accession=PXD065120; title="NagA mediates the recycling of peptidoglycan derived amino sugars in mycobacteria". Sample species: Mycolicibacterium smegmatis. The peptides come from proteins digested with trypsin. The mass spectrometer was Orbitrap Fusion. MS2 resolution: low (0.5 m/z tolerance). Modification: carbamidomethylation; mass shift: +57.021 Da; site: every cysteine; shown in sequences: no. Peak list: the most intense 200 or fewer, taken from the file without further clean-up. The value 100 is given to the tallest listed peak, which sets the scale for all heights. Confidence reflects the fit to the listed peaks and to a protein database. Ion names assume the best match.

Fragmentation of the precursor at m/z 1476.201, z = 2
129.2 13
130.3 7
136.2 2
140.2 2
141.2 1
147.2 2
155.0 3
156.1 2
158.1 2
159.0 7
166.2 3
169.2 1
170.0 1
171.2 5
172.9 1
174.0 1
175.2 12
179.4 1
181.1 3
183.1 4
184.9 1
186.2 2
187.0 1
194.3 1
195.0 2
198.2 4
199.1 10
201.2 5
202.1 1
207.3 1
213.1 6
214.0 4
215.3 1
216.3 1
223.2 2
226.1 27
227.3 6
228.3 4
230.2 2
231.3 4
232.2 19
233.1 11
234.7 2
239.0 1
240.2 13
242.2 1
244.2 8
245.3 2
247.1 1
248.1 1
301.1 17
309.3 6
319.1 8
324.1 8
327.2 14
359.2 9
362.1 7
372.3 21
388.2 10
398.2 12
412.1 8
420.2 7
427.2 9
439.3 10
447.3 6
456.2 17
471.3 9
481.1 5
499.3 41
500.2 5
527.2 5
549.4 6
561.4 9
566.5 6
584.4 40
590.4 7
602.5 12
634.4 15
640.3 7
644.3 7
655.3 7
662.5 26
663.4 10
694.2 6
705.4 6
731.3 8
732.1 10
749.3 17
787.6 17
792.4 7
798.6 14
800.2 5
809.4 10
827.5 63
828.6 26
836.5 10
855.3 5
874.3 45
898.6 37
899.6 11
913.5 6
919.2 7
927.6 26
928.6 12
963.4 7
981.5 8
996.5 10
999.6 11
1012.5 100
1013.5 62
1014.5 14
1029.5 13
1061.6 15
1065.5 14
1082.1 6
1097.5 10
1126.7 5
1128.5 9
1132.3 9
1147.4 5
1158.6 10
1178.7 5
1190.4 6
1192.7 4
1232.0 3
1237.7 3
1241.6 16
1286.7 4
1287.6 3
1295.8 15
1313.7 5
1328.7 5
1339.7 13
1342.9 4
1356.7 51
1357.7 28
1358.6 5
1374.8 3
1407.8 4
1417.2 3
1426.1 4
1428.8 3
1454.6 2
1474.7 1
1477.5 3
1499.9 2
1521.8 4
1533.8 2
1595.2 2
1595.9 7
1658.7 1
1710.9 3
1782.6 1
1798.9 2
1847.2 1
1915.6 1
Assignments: 147.2 y1, 244.2 y2, 372.3 y3, 602.5 y5, 827.5 y7, 898.6 y8, 1126.7 y10, 1710.9 y16, 1295.8 y23^2, 199.1 b2, 362.1 b3, 499.3 b4, 662.5 b5, 749.3 b6, 836.5 b7, 999.6 b8, 1128.5 b9, 1241.6 b10, 129.2 y1-H2O, 226.1 y2-H2O, 584.4 y5-H2O, 809.4 y7-H2O, 1339.7 y12-NH3, 181.1 b2-H2O, 644.3 b5-H2O, 731.3 b6-H2O, 981.5 b8-H2O, 171.2 a2, 471.3 a4, 634.4 a5, 1328.7 a11, 798.6 y15^2 or b14^2, 1356.7 b11 or y12, 500.2 b4 M+1, 663.4 b5 M+1, 828.6 y7 M+1, 899.6 y8 M+1
Ranking:
* TPYHYSSYELDPAAETEVAPQTEKPK (confidence 0.99)
Chemical formula: C132H195N31O46
Theoretical neutral mass: 2950.3872 Da
Matched intensity: 40%
Bond coverage: 16 of 25
Source protein: Carbamoyl phosphate synthase large chain (carB, A0QWS5)
Position in protein: 542-567
Protein's organism: Mycolicibacterium smegmatis